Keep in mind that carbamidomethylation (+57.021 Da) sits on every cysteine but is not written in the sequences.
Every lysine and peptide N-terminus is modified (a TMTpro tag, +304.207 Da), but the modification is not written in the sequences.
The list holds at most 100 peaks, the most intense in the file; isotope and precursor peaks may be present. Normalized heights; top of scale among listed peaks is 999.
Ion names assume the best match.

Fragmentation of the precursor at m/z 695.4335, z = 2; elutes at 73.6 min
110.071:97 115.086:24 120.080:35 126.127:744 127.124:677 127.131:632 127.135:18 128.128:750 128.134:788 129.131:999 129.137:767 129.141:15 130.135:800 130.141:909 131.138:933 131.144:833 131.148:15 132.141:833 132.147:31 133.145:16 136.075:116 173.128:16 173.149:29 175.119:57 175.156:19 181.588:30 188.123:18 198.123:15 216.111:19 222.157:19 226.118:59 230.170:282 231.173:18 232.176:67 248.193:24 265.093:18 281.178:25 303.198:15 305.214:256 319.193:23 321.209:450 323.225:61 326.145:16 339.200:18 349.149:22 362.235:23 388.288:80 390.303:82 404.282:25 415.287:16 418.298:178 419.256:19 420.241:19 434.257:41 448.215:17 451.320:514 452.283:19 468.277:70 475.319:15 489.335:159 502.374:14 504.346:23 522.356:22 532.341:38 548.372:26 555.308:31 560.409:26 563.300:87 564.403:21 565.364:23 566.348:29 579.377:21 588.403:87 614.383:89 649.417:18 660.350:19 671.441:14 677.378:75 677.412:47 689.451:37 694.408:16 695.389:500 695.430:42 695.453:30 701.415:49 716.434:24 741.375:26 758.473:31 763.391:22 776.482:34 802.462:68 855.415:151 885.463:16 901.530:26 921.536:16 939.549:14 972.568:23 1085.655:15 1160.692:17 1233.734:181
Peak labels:
- 129.131: reporter ion
- 131.138: reporter ion
- 130.141: reporter ion
- 131.144: reporter ion
- 132.141: reporter ion
- 130.135: reporter ion
- 128.134: reporter ion
- 129.137: reporter ion
- 128.128: reporter ion
- 126.127: reporter ion
- 127.124: reporter ion
- 127.131: reporter ion
- 451.320: y1
- 305.214: intact tag
- 418.298: b1
- 489.335: b2
- 136.075: imm(Y)
- 614.383: y2
- 588.403: b3
- 390.303: a1
- 802.462: y4
- 701.415: y3
- 695.430: precursor^2
- 689.451: b4
- 776.482: b5
- 758.473: b5-H2O
- 132.147: reporter ion
- 560.409: a3
- 901.530: y5
- 972.568: y6
- 127.135: reporter ion
- 921.536: b6-H2O
- 133.145: reporter ion
- 129.141: reporter ion
- 131.148: reporter ion
- 939.549: b6
- 671.441: b4-H2O
Shortlist: {"LAVTSYK": "99%"}
Formula: C52[13C]14H110N10[15N]4O17; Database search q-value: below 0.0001

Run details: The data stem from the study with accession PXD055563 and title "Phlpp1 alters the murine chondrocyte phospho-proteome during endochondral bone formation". Sample species: Mus musculus. Recorded for this sample: material: chondrocytes; extract: total protein (unenriched); fraction: 06. Digestion enzyme: trypsin. Acquisition instrument: Orbitrap Fusion Lumos.